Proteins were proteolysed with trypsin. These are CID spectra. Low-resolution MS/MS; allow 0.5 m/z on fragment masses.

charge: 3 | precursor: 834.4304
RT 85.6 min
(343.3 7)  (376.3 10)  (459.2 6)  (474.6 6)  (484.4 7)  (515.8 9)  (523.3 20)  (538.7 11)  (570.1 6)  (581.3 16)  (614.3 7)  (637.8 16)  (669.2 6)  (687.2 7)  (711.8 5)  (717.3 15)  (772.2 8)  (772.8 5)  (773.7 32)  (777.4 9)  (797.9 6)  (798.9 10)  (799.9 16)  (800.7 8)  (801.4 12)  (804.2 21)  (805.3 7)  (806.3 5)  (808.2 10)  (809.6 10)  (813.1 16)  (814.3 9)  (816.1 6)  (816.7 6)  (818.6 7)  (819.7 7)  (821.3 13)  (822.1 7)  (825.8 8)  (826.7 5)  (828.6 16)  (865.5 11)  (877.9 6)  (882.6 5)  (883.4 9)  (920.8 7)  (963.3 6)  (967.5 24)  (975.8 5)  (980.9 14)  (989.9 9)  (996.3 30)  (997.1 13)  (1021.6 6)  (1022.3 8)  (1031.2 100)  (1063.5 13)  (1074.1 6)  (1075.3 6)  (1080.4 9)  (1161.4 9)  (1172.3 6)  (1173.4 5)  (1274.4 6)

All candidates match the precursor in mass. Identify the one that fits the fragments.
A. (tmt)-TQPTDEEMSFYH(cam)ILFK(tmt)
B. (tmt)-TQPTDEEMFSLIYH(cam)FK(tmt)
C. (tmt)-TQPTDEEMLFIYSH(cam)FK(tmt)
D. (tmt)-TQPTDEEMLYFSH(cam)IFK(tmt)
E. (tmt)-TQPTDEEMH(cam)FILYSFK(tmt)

C
Matched fragment ions of the b and y series: 10 for A, 11 for B, 17 for C, 12 for D and 12 for E.

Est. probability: 0.90
Ions assigned:
- y5, 967.5
- y2, 523.3
- precursor-H2O+++, 828.6
- b9++, 637.8
- b8++, 581.3
- y3, 717.3
- b14-H2O++, 980.9
- b15++ or y6-NH3, 1063.5
- y10++, 801.4
- y11++, 865.5
- y1, 376.3
- b8, 1161.4
- b14++, 989.9
- y6, 1080.4
- b7++, 515.8
- b6-H2O, 883.4
- y5++, 484.4
- y7++, 614.3
- b9, 1274.4
- b2, 459.2